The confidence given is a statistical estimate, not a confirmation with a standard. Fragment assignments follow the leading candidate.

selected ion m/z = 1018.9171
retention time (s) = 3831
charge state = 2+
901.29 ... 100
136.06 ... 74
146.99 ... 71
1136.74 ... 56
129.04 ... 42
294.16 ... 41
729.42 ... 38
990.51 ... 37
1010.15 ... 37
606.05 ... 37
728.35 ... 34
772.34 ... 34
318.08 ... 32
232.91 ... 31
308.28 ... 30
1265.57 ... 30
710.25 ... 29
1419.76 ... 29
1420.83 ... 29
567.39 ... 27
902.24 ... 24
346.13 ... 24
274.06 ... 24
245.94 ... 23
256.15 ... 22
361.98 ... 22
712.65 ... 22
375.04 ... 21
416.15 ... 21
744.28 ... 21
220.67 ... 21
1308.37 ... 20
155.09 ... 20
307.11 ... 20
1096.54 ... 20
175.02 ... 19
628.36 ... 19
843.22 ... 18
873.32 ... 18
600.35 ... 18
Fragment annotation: 146.99 = y1; 294.16 = y2; 729.42 = y7; 1136.74 = y10; 1265.57 = y11; 274.06 = b2; 772.34 = b6; 901.29 = b7; 1308.37 = b10; 129.04 = y1-H2O; 256.15 = b2-H2O; 416.15 = b3-H2O; 175.02 = a1; 245.94 = a2; 744.28 = a6; 873.32 = a7; 1010.15 = p-H2O++; 136.06 = imm Y; 902.24 = b7 isotope
Top candidate: [Acetyl]-C[Carbamidomethyl]AC[Carbamidomethyl]SNHEPYFGYSGAFK, 30%
Precursor neutral mass: 2035.820 Da

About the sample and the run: Organism(s): Danio rerio. Proteolytic enzyme: trypsin. Acquired on LTQ Orbitrap with HCD. MS2 resolution: low (0.5 m/z tolerance).